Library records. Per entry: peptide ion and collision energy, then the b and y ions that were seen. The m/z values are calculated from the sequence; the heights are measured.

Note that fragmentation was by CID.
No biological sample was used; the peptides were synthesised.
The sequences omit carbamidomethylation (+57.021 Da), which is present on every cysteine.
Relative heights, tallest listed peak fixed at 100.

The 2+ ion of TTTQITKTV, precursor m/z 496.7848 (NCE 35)
1. 203.103 20 (b2)
2. 219.134 80 (y2)
3. 304.150 1 (b3)
4. 345.213 1 (y6 2+)
5. 347.229 38 (y3)
6. 387.721 15 (b7 2+)
7. 395.737 55 (y7 2+)
8. 432.209 14 (b4)
9. 438.245 98 (b8 2+)
10. 446.261 4 (y8 2+)
11. 448.277 58 (y4)
12. 545.293 39 (b5)
13. 561.361 35 (y5)
14. 646.341 39 (b6)
15. 689.419 24 (y6)
16. 774.436 100 (b7)
17. 790.467 65 (y7)
18. 875.483 66 (b8)
19. 891.515 1 (y8)

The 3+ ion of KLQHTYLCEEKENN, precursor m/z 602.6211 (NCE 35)
1. 242.186 2 (b2)
2. 247.104 3 (y2)
3. 254.156 1 (b4 2+)
4. 304.679 3 (b5 2+)
5. 317.146 1 (y5 2+)
6. 370.245 4 (b3)
7. 376.146 3 (y3)
8. 381.667 1 (y6 2+)
9. 386.211 24 (b6 2+)
10. 442.753 51 (b7 2+)
11. 461.682 23 (y7 2+)
12. 504.241 13 (y4)
13. 507.304 14 (b4)
14. 518.224 14 (y8 2+)
15. 522.768 31 (b8 2+)
16. 587.290 36 (b9 2+)
17. 608.352 4 (b5)
18. 633.284 25 (y5)
19. 650.280 5 (y10 2+)
20. 651.811 27 (b10 2+)
21. 715.858 4 (b11 2+)
22. 718.809 19 (y11 2+)
23. 762.326 41 (y6)
24. 771.415 31 (b6)
25. 780.380 24 (b12 2+)
26. 782.838 5 (y12 2+)
27. 837.401 100 (b13 2+)
28. 839.380 35 (y13 2+)
29. 884.499 19 (b7)
30. 922.357 45 (y7)
31. 1035.441 15 (y8)
32. 1044.530 3 (b8)
33. 1173.572 1 (b9)
34. 1198.505 2 (y9)
35. 1299.552 1 (y10)
36. 1302.615 1 (b10)
37. 1436.611 1 (y11)
38. 1564.670 1 (y12)

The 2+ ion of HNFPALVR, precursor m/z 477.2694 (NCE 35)
1. 175.119 6 (y1)
2. 248.619 1 (b4 2+)
3. 252.109 53 (b2)
4. 274.187 2 (y2)
5. 278.184 1 (y5 2+)
6. 284.137 1 (b5 2+)
7. 387.271 1 (y3)
8. 390.214 1 (b7 2+)
9. 399.178 18 (b3)
10. 408.740 1 (y7 2+)
11. 458.309 3 (y4)
12. 496.230 1 (b4)
13. 555.361 76 (y5)
14. 567.267 1 (b5)
15. 680.352 4 (b6)
16. 702.430 100 (y6)
17. 779.420 7 (b7)
18. 816.473 74 (y7)

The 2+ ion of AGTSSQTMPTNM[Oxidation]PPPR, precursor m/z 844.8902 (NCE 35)
1. 272.172 1 (y2)
2. 317.146 1 (b4)
3. 369.224 4 (y3)
4. 404.178 1 (b5)
5. 463.232 1 (y8 2+)
6. 466.277 36 (y4)
7. 532.236 3 (b6)
8. 579.276 1 (y10 2+)
9. 613.313 5 (y5)
10. 633.284 4 (b7)
11. 643.305 2 (y11 2+)
12. 686.821 4 (y12 2+)
13. 727.356 4 (y6)
14. 730.337 5 (y13 2+)
15. 764.324 14 (b8)
16. 780.861 7 (y14 2+)
17. 809.372 8 (y15 2+)
18. 828.403 8 (y7)
19. 861.377 6 (b9)
20. 925.456 100 (y8)
21. 962.425 1 (b10)
22. 1056.496 21 (y9)
23. 1076.468 2 (b11)
24. 1157.544 19 (y10)
25. 1223.503 20 (b12)
26. 1285.603 4 (y11)
27. 1320.556 2 (b13)
28. 1372.635 2 (y12)
29. 1417.609 1 (b14)
30. 1459.667 1 (y13)
31. 1514.661 1 (b15)
32. 1560.714 1 (y14)

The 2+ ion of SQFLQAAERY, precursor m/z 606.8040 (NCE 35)
1. 182.081 1 (y1)
2. 216.098 20 (b2)
3. 305.153 1 (y5 2+)
4. 338.182 18 (y2)
5. 363.166 23 (b3)
6. 369.182 1 (y6 2+)
7. 467.225 18 (y3)
8. 476.250 17 (b4)
9. 499.259 7 (y8 2+)
10. 516.267 100 (b9 2+)
11. 538.262 23 (y4)
12. 563.288 1 (y9 2+)
13. 609.299 1 (y5)
14. 675.346 10 (b6)
15. 737.358 38 (y6)
16. 746.383 9 (b7)
17. 850.442 22 (y7)
18. 875.426 9 (b8)
19. 997.510 41 (y8)
20. 1031.527 5 (b9)
21. 1125.569 1 (y9)

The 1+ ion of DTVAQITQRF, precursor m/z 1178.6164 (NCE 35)
1. 387.187 1 (b4)
2. 450.246 1 (y3)
3. 515.246 2 (b5)
4. 551.294 2 (y4)
5. 628.330 2 (b6)
6. 664.378 2 (y5)
7. 729.378 1 (b7)
8. 792.436 2 (y6)
9. 857.436 1 (b8)
10. 863.473 2 (y7)
11. 962.542 2 (y8)
12. 1013.537 13 (b9)
13. 1063.589 100 (y9)

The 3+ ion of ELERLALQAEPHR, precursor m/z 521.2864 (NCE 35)
1. 156.593 1 (y2 2+)
2. 175.119 6 (y1)
3. 205.119 10 (y3 2+)
4. 243.134 3 (b2)
5. 269.640 1 (y4 2+)
6. 305.159 5 (y5 2+)
7. 312.178 8 (y2)
8. 321.184 1 (b5 2+)
9. 356.703 3 (b6 2+)
10. 369.188 10 (y6 2+)
11. 372.177 1 (b3)
12. 409.231 100 (y3)
13. 413.245 6 (b7 2+)
14. 425.730 15 (y7 2+)
15. 461.249 3 (y8 2+)
16. 477.274 17 (b8 2+)
17. 512.793 22 (b9 2+)
18. 528.278 2 (b4)
19. 538.273 24 (y4)
20. 577.314 13 (b10 2+)
21. 595.841 4 (y10 2+)
22. 609.310 76 (y5)
23. 625.841 1 (b11 2+)
24. 641.362 2 (b5)
25. 660.363 22 (y11 2+)
26. 694.370 60 (b12 2+)
27. 712.399 11 (b6)
28. 716.905 2 (y12 2+)
29. 737.369 21 (y6)
30. 825.483 12 (b7)
31. 850.453 4 (y7)
32. 921.490 1 (y8)
33. 953.541 5 (b8)
34. 1024.579 2 (b9)
35. 1034.574 1 (y9)
36. 1153.621 2 (b10)

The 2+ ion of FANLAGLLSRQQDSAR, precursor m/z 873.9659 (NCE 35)
1. 246.156 1 (y2)
2. 333.156 38 (b3)
3. 333.188 38 (y3)
4. 446.240 2 (b4)
5. 448.215 3 (y4)
6. 474.236 1 (y8 2+)
7. 517.277 1 (b5)
8. 522.303 1 (b10 2+)
9. 574.298 1 (b6)
10. 576.274 2 (y5)
11. 586.333 1 (b11 2+)
12. 587.320 2 (y10 2+)
13. 615.831 3 (y11 2+)
14. 650.362 1 (b12 2+)
15. 651.350 3 (y12 2+)
16. 687.382 5 (b7)
17. 704.332 7 (y6)
18. 707.875 3 (b13 2+)
19. 707.892 3 (y13 2+)
20. 751.392 1 (b14 2+)
21. 764.913 3 (y14 2+)
22. 786.910 1 (b15 2+)
23. 800.432 6 (y15 2+)
24. 800.466 6 (b8)
25. 860.433 1 (y7)
26. 887.499 4 (b9)
27. 947.465 1 (y8)
28. 1043.600 17 (b10)
29. 1060.549 2 (y9)
30. 1171.658 5 (b11)
31. 1173.633 1 (y10)
32. 1230.655 2 (y11)
33. 1299.717 4 (b12)
34. 1301.692 1 (y12)
35. 1414.744 100 (b13)
36. 1414.776 100 (y13)
37. 1501.776 2 (b14)
38. 1528.819 1 (y14)
39. 1572.813 8 (b15)
40. 1599.856 1 (y15)

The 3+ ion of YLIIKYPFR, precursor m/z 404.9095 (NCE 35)
1. 175.119 1 (y1)
2. 210.124 2 (y3 2+)
3. 277.155 25 (b2)
4. 291.655 6 (y4 2+)
5. 316.213 1 (b5 2+)
6. 322.187 1 (y2)
7. 355.703 6 (y5 2+)
8. 390.239 4 (b3)
9. 397.744 2 (b6 2+)
10. 412.245 5 (y6 2+)
11. 419.240 10 (y3)
12. 446.271 1 (b7 2+)
13. 468.787 100 (y7 2+)
14. 503.323 1 (b4)
15. 525.329 16 (y8 2+)
16. 582.303 8 (y4)
17. 631.418 1 (b5)
18. 710.398 3 (y5)
19. 794.481 1 (b6)
20. 823.482 1 (y6)

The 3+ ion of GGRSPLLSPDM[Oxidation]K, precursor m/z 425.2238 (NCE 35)
1. 136.079 1 (b3 2+)
2. 147.113 1 (y1)
3. 205.091 1 (y3 2+)
4. 228.122 3 (b5 2+)
5. 253.618 23 (y4 2+)
6. 271.151 49 (b3)
7. 284.664 32 (b6 2+)
8. 294.148 19 (y2)
9. 297.134 60 (y5 2+)
10. 341.206 100 (b7 2+)
11. 353.676 33 (y6 2+)
12. 358.183 1 (b4)
13. 384.722 68 (b8 2+)
14. 409.175 4 (y3)
15. 410.218 2 (y7 2+)
16. 433.248 1 (b9 2+)
17. 455.236 1 (b5)
18. 490.762 6 (b10 2+)
19. 502.260 1 (y9 2+)
20. 506.228 80 (y4)
21. 564.279 4 (b11 2+)
22. 568.320 33 (b6)
23. 580.311 1 (y10 2+)
24. 593.260 73 (y5)
25. 608.821 1 (y11 2+)
26. 681.404 24 (b7)
27. 706.344 20 (y6)
28. 768.436 7 (b8)
29. 819.428 1 (y7)

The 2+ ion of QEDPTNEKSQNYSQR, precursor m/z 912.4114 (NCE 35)
1. 303.178 1 (y2)
2. 373.135 11 (b3)
3. 390.210 13 (y3)
4. 441.707 1 (y7 2+)
5. 553.273 22 (y4)
6. 570.276 10 (y9 2+)
7. 571.236 7 (b5)
8. 579.257 1 (b10 2+)
9. 667.316 26 (y5)
10. 685.279 4 (b6)
11. 717.810 39 (b12 2+)
12. 761.326 2 (b13 2+)
13. 783.861 34 (y13 2+)
14. 795.374 21 (y6)
15. 814.321 12 (b7)
16. 848.382 13 (y14 2+)
17. 882.406 100 (y7)
18. 1010.501 51 (y8)
19. 1139.544 17 (y9)
20. 1157.507 7 (b10)
21. 1253.587 9 (y10)
22. 1434.613 11 (b12)
23. 1451.687 42 (y12)
24. 1566.714 3 (y13)
25. 1649.704 1 (b14)

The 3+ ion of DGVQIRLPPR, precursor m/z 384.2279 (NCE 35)
1. 173.056 6 (b2)
2. 175.119 2 (y1)
3. 185.116 4 (y3 2+)
4. 241.658 2 (y4 2+)
5. 272.124 15 (b3)
6. 272.172 15 (y2)
7. 319.708 23 (y5 2+)
8. 335.188 5 (b6 2+)
9. 369.224 45 (y3)
10. 376.250 33 (y6 2+)
11. 391.730 2 (b7 2+)
12. 400.183 2 (b4)
13. 440.256 100 (b8 2+)
14. 440.280 100 (y7 2+)
15. 482.309 11 (y4)
16. 488.782 2 (b9 2+)
17. 489.814 34 (y8 2+)
18. 513.267 1 (b5)
19. 518.325 12 (y9 2+)
20. 638.410 1 (y5)
21. 669.368 3 (b6)
22. 751.494 1 (y6)
23. 782.452 1 (b7)

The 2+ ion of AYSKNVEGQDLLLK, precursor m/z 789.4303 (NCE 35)
1. 235.108 1 (b2)
2. 260.197 8 (y2)
3. 322.140 4 (b3)
4. 373.281 10 (y3)
5. 393.740 1 (y7 2+)
6. 425.209 1 (b8 2+)
7. 450.235 3 (b4)
8. 458.261 1 (y8 2+)
9. 486.365 30 (y4)
10. 564.278 15 (b5)
11. 601.392 14 (y5)
12. 603.293 5 (b11 2+)
13. 628.864 33 (y11 2+)
14. 659.836 2 (b12 2+)
15. 663.346 34 (b6)
16. 672.380 70 (y12 2+)
17. 716.378 3 (b13 2+)
18. 729.451 5 (y6)
19. 753.912 11 (y13 2+)
20. 786.472 1 (y7)
21. 792.389 1 (b7)
22. 849.410 1 (b8)
23. 915.515 73 (y8)
24. 977.469 6 (b9)
25. 1014.583 48 (y9)
26. 1092.496 32 (b10)
27. 1128.626 100 (y10)
28. 1205.580 9 (b11)
29. 1256.721 5 (y11)
30. 1318.664 21 (b12)
31. 1343.753 11 (y12)
32. 1431.748 19 (b13)

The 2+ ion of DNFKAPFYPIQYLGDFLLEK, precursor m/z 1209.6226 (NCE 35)
1. 377.146 5 (b3)
2. 389.239 8 (y3)
3. 502.324 4 (y4)
4. 505.241 6 (b4)
5. 576.278 24 (b5)
6. 597.303 2 (b10 2+)
7. 613.327 2 (y10 2+)
8. 649.392 25 (y5)
9. 661.332 1 (b11 2+)
10. 673.330 2 (b6)
11. 718.395 1 (y12 2+)
12. 764.419 6 (y6)
13. 799.406 5 (b13 2+)
14. 799.927 5 (y13 2+)
15. 820.399 7 (b7)
16. 821.440 17 (y7)
17. 873.461 4 (y14 2+)
18. 885.430 7 (b15 2+)
19. 921.987 9 (y15 2+)
20. 934.524 11 (y8)
21. 957.506 5 (y16 2+)
22. 983.462 26 (b8)
23. 1015.507 4 (b17 2+)
24. 1021.554 39 (y17 2+)
25. 1080.515 8 (b9)
26. 1095.088 12 (y18 2+)
27. 1097.588 11 (y9)
28. 1136.570 9 (b19 2+)
29. 1152.109 17 (y19 2+)
30. 1193.599 7 (b10)
31. 1225.646 3 (y10)
32. 1321.658 2 (b11)
33. 1338.730 2 (y11)
34. 1435.783 67 (y12)
35. 1484.721 4 (b12)
36. 1597.805 7 (b13)
37. 1598.846 19 (y13)
38. 1654.826 2 (b14)
39. 1745.915 4 (y14)
40. 1769.853 12 (b15)
41. 1842.968 100 (y15)
42. 1914.005 16 (y16)